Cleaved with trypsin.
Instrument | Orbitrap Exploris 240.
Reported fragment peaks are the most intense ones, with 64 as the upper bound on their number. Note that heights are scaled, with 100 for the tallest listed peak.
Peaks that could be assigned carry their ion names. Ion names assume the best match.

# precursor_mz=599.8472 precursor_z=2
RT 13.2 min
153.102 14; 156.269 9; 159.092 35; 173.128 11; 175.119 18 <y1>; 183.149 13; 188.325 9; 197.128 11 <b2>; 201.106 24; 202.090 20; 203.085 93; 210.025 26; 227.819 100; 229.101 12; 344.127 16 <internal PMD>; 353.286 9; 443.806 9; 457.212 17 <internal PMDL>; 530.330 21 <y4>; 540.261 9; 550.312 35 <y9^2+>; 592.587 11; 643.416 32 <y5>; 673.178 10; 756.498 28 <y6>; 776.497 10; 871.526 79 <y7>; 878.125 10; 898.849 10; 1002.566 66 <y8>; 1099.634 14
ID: VPMDLIELIR
Assignment confidence: very high
Modified residues: none
Elemental formula: C54H95N13O15S
Precursor mass error: +0.6 ppm
Matched intensity: 41%
Bond coverage: 7 of 9
Measured neutral mass: 1197.680 Da